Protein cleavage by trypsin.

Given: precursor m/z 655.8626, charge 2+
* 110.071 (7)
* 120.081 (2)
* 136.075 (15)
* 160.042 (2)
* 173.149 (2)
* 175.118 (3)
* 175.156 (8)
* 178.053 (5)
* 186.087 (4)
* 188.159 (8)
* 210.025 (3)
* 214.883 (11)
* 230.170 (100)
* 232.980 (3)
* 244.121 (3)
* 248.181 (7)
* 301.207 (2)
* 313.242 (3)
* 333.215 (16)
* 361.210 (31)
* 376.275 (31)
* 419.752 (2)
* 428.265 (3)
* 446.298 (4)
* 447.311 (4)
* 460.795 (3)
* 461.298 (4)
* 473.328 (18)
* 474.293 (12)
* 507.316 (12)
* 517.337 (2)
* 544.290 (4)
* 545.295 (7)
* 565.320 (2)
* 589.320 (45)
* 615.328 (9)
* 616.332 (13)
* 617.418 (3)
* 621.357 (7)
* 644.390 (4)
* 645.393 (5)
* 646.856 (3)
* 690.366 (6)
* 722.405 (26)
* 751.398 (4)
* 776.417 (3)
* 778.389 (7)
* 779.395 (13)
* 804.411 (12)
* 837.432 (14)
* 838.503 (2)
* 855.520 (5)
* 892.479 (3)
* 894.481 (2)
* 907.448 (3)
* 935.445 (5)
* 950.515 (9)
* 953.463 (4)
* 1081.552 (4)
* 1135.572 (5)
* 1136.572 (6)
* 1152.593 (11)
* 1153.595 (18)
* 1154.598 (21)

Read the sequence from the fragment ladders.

The precursor at m/z 655.8626, charge 2+, has a neutral mass of 1309.711 Da.

y series from the C-terminal end, starting value H2O + H+ (19.018):
y1 376.275: +357.257 = K(+229.16)
y2 507.316: +131.041 = M
y3 621.357: +114.041 = N
y4 722.405: +101.048 = T
y5 837.432: +115.027 = D
y6 950.515: +113.083 = L/I
What is left from the last y ion to MH+: 360.20 = M with the terminal +229.16

Stepping through the b ions from the N-terminus, beginning from a proton (1.007):
b1 361.210: +360.203 = M with the terminal +229.16
b2 474.293: +113.083 = L/I
b3 589.320: +115.027 = D
b4 690.366: +101.046 = T
b5 804.411: +114.045 = N
b6 935.445: +131.034 = M
Last b -> MH+ - H2O (whole peptide): 357.26 = K(+229.16)

The matching sequence is [TMT6plex]-MLDTNMK[TMT6plex], which has a calculated mass of 1309.714 Da. The masses do not tell L from I, so that choice is not read from the ladders.

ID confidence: 99%
Identified fragments:
376.28,y1
507.32,y2
621.36,y3
722.41,y4
837.43,y5
950.52,y6
361.21,b1
474.29,b2
589.32,b3
690.37,b4
804.41,b5
935.45,b6
333.22,a1
446.30,a2
776.42,a5
646.86,precursor-H2O++
230.17,whole tag
Apparently also in the isolation window: [TMT6plex]-ANEAYLQGQLGNPK[TMT6plex], 3+, precursor 654.37. Ions: y2 473.33, b3 544.29, b4 615.33, y4 644.39, b5 778.39